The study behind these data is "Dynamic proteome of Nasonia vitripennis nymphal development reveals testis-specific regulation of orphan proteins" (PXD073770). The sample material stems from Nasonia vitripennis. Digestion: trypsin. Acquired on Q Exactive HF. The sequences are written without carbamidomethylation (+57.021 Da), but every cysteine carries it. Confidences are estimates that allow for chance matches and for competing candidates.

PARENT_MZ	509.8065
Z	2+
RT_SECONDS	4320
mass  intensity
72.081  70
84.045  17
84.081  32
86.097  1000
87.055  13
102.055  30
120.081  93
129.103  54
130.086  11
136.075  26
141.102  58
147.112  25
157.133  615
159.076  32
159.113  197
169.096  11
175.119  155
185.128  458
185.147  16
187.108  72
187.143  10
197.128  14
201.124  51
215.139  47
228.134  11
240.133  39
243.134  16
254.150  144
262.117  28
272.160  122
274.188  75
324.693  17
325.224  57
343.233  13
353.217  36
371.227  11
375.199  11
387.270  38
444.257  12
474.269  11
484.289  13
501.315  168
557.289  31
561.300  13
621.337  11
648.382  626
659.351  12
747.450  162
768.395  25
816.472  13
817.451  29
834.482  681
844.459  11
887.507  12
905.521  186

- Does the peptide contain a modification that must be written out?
  Nope.

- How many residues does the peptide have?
  9 residues.

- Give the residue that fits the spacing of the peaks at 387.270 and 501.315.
  The gap comes to 114.045. The residue that fits is asparagine (N), residue mass 114.043.

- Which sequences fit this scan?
  LASVFNLVR (99%)

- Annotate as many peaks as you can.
  imm. L/I 86.097, y7 834.482, y5 648.382, a2 157.133, b2 185.128, int(SV-CO) 159.113, y8 905.521, y4 501.315, y6 747.450, y1 175.119, b3-H2O 254.150, b3 272.160, imm. F 120.081, y2 274.188, int(SV) 187.108, imm. V 72.081, y3 387.270, b4-H2O 353.217, int(AS) 159.076, y7-NH3 817.451, int(FN) 262.117, y5²⁺ 324.693, imm. N 87.055, a4 343.233, y4-NH3 484.289, y7-H2O 816.472, y8-H2O²⁺ 444.257, y8-H2O 887.507, int(VFNL) 474.269, int(NL) 228.134, int(SV-H2O) 169.096, int(FNL) 375.199, b4 371.227

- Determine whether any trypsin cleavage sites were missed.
  No missed sites.

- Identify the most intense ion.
  Assignment for m/z 86.097: imm. L/I, i.e. the immonium ion of leucine or isoleucine.

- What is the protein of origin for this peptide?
  glycogenin glucosyltransferase (A0A7M7QBT3), residues 89 to 97; it is shared, with other genes numbering 7.

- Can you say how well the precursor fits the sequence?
  Error in ppm: +1.3 (calculated m/z 509.8058).